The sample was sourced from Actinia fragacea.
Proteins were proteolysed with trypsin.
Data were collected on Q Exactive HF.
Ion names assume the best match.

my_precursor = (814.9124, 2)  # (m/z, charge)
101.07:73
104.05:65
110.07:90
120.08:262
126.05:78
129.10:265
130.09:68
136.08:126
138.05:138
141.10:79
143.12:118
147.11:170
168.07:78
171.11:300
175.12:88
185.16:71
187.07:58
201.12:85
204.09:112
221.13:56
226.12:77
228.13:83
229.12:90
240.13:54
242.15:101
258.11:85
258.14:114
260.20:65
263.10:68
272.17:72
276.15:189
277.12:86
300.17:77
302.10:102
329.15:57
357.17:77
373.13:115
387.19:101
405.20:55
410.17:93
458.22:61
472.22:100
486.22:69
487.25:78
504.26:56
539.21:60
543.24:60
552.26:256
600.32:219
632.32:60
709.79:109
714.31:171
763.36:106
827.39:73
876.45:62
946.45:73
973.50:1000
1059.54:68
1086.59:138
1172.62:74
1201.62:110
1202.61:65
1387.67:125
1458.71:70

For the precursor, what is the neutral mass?
The m/z less the proton mass (1.00728), all multiplied by 2, is 1627.810 Da.

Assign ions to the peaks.
147.11 -> y1 +K, 260.20 -> y2 +I, 504.26 -> y4 +ED, 632.32 -> y5 +Q, 763.36 -> y6 +M, 876.45 -> y7 +L, 973.50 -> y8 +P, 487.25 -> y8^2, 1086.59 -> y9 +L, 1201.62 -> y10 +D, 1387.67 -> y12 +GE, 1458.71 -> y13 +A, 171.11 -> b2 +VA, 242.15 -> b3 +A, 543.24 -> b6 +GED, 129.10 -> y1-18, 130.09 -> y1-17, 143.12 -> a2, 258.11 -> internal AGE, 302.10 -> internal GED, 329.15 -> internal AAGE, 373.13 -> internal QED, 486.22 -> internal QEDI, 714.31 -> internal PLMQED, 101.07 -> imm(Q), 104.05 -> imm(M)

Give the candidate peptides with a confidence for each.
VAAGEDLPLMQEDIK
Probability: 99%
Not ruled out: n/a

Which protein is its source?
Uncharacterized protein LOC116294113 (LOC116294113, A0A6P8HPH3, Actinia tenebrosa), residues 1168 to 1182.

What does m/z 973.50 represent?
The signal at m/z 973.50 corresponds to y8, namely the last 8 residues (PLMQEDIK), charge 1+.

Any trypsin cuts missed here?
No.

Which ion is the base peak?
That peak, m/z 973.50, is y8: the last 8 residues (PLMQEDIK), charge 1+.